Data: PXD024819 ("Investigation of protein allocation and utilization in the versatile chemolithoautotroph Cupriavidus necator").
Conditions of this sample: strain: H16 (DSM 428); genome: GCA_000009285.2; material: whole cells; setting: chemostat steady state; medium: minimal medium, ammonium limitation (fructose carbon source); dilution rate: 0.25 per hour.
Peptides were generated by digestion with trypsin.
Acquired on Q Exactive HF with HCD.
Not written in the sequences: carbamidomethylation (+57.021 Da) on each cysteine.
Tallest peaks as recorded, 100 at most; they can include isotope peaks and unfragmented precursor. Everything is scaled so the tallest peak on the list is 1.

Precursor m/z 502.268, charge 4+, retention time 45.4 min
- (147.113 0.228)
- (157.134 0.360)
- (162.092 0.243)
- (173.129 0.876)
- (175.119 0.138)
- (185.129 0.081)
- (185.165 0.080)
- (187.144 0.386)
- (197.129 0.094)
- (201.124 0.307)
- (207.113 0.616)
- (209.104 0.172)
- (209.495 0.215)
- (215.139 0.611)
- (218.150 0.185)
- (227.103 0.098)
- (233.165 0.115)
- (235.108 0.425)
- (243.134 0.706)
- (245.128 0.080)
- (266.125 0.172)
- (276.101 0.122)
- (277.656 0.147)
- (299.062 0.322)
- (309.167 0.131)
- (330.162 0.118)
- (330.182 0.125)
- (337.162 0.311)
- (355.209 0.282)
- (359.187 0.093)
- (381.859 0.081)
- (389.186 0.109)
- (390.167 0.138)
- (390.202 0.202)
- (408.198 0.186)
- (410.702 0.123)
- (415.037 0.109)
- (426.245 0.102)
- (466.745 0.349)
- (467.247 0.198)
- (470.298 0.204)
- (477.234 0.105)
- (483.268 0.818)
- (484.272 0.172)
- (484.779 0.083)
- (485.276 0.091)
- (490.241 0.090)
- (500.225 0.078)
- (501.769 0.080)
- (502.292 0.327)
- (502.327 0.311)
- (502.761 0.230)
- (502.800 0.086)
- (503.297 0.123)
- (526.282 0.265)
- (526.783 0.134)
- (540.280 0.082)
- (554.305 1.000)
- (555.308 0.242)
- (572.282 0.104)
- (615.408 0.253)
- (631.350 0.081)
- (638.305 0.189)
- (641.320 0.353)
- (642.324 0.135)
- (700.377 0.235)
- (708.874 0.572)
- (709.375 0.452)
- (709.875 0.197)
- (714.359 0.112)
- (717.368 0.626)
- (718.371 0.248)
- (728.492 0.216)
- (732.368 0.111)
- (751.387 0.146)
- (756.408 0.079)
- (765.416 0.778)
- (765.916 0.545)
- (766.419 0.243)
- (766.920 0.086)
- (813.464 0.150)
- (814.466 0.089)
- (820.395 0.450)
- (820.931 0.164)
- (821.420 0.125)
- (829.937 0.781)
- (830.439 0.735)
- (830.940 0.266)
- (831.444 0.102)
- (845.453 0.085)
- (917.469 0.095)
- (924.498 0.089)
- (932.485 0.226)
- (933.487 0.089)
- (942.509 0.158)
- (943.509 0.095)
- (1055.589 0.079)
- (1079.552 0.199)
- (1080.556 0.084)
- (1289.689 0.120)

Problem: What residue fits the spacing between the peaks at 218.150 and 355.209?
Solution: The gap amounts to 137.059; the matching residue is histidine (H) at residue mass 137.059.

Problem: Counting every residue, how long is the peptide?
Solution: Length: 18 residues.

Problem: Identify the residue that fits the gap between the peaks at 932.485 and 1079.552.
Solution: A gap of 147.067 fits phenylalanine (F), residue mass 147.068.

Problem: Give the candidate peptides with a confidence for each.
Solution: FSIELGERFPLYAGAHAK 99%

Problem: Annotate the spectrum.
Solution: y_1 at 147.113, y_2 at 218.150, y_3 at 355.209, y_4 at 426.245, y_5 at 483.268, y_6 at 554.305, y_6++ at 277.656, y_7 at 717.368, y_7++ at 359.187, y_13++ at 708.874, y_14++ at 765.416, y_15++ at 829.937, b_2 at 235.108, b_4 at 477.234, b_8 at 932.485, b_8++ at 466.745, b_9 at 1079.552, b_9++ at 540.280, b_11 at 1289.689, y_2-NH3 at 201.124, y_14-H2O++ at 756.408, y_15-H2O++ at 820.931, y_15-NH3++ at 821.420, b_3-H2O at 330.182, a_2 at 207.113, AH internal at 209.104, IE-CO internal at 215.139, IE internal at 243.134, FP internal at 245.128, GAH internal at 266.125, AGAH internal at 337.162, GERF internal at 490.241, b_8++ 13C at 467.247, y_5 13C at 484.272, y_5 13C2 at 485.276, y_6 13C at 555.308, y_13++ 13C at 709.375, y_13++ 13C2 at 709.875, y_7 13C at 718.371, y_14++ 13C at 765.916, y_14++ 13C2 at 766.419, y_14++ 13C3 at 766.920, y_15++ 13C at 830.439, y_15++ 13C2 at 830.940, y_15++ 13C3 at 831.444, b_8 13C at 933.487, b_9 13C at 1080.556

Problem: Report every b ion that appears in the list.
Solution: b2, b4, b8, b9 and b11.

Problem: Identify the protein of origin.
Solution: Transcriptional regulator, IclR-family (H16_B0140, Q0K4X8), residues 141 to 158 (not unique: other genes encoding it, 1).